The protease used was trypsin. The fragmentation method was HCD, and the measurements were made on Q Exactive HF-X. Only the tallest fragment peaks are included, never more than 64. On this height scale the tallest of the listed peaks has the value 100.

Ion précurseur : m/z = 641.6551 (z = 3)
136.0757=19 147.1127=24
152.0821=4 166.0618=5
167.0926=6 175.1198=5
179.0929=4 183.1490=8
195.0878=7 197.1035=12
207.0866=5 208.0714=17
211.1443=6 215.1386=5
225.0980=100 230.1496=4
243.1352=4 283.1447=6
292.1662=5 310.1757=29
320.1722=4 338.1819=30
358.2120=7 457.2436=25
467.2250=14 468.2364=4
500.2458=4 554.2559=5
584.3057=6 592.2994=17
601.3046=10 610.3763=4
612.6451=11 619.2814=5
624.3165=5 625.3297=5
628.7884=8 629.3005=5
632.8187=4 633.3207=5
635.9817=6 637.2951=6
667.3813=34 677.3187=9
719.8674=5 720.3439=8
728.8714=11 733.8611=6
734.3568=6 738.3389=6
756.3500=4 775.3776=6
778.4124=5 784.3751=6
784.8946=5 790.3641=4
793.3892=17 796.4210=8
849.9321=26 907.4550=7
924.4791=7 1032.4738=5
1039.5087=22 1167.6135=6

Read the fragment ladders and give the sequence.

The precursor appears at m/z 641.6551 with charge 3+; its neutral mass is 1921.943 Da.

The y-ion series, read from the C-terminus, with a start of 19.018 (water plus a proton):
y1 147.1127: +128.0949 = K
y2 310.1757: +163.0630 = Y
y3 457.2436: +147.0679 = F
y5 667.3813: +210.1377 = a gap, perhaps L/I + P
y6 796.4210: +129.0397 = E
y7 924.4791: +128.0581 = Q
y8 1039.5087: +115.0296 = D
y9 1167.6135: +128.1048 = K
Beyond the last y ion, up to the whole peptide (MH+): 755.34 = a stretch that the mass alone does not identify

b ladder from the N-terminus, baseline proton = 1.007:
b2 225.0980: +224.0907 = a gap, perhaps H + S
b3 338.1819: +113.0839 = L/I
b4 467.2250: +129.0431 = E
b5 554.2559: +87.0309 = S
b7 756.3500: +202.0941 = a gap, perhaps A + M, or C + V, or T + T

Reading, N- to C-terminus: <224.0907>LES<202.0941>KDQE<210.1377>FYK (unresolved stretches are given as masses). I and L are not distinguished.

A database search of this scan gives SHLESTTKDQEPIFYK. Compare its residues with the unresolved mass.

224.0907: SH, 224.091 by calculation
202.0941: TT, 202.095 by calculation
210.1377: PI, 210.137 by calculation
Whole peptide: calculated 1921.942 Da, measured 1921.943.

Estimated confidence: secure
Interpreted peaks: 225.0980 = b2 | 667.3813 = y5 | 338.1819 = b3 | 310.1757 = y2 | 849.9321 = y14^2 | 457.2436 = y3 | 147.1127 = y1 | 1039.5087 = y8 | 136.0757 = immonium Y | 793.3892 = y13^2 | 467.2250 = b4 | 197.1035 = a2 | 728.8714 = y12^2 | 612.6451 = y15^3 | 677.3187 = b12^2 | 628.7884 = b11^2 | 796.4210 = y6 | 183.1490 = internal PI-CO | 358.2120 = internal PIF | 924.4791 = y7 | 907.4550 = y7-NH3 | 635.9817 = p-NH3^3 | 738.3389 = b7-H2O | 734.3568 = b13^2 isotope | 1167.6135 = y9 | 733.8611 = b13^2 | 637.2951 = b6-H2O | 584.3057 = y9^2 | 211.1443 = internal PI | 554.2559 = b5 | 215.1386 = internal LE-CO | 207.0866 = b2-H2O | 719.8674 = y12-H2O^2 | 292.1662 = y2-H2O | 778.4124 = y6-H2O | 230.1496 = internal TK | 320.1722 = b3-H2O | 756.3500 = b7 | 243.1352 = internal LE